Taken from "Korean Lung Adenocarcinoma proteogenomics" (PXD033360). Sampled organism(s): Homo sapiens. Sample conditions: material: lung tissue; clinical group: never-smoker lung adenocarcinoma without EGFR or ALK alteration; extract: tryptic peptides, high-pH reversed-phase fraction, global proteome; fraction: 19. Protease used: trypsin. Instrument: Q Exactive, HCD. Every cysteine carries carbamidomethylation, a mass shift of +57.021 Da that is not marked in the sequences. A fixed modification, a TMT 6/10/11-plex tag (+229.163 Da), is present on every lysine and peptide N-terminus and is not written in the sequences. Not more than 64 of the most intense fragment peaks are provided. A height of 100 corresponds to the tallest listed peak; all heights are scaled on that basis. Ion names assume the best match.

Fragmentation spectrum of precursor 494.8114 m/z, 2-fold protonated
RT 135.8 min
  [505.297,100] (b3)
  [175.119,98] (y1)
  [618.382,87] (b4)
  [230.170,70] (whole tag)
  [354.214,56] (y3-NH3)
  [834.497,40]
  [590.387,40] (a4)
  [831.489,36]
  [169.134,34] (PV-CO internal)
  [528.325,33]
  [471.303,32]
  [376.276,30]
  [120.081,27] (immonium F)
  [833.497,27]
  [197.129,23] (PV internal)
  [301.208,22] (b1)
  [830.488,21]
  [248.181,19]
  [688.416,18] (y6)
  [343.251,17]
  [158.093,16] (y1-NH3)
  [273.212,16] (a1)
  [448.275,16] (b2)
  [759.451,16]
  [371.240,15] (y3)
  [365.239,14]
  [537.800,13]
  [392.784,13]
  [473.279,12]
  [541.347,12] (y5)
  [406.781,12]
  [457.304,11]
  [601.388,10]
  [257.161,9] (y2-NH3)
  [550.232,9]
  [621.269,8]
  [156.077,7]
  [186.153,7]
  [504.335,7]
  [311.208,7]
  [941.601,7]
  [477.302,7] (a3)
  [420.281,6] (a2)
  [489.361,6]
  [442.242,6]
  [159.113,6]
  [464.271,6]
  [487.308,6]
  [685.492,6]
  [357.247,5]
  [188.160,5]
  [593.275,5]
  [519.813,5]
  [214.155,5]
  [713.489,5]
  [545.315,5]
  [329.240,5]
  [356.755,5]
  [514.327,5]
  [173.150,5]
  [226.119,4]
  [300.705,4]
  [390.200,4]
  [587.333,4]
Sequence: AFGIPVR
Probability: 0.98
Chemical formula: C44[13C]4H78N11[15N]O10
Monoisotopic mass: 987.6068 Da
Cleavages seen: 5 of 6
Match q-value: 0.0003
Organism: Homo sapiens
Precursor neutral mass: 987.608 Da
Order not shown by the fragments: P5-V6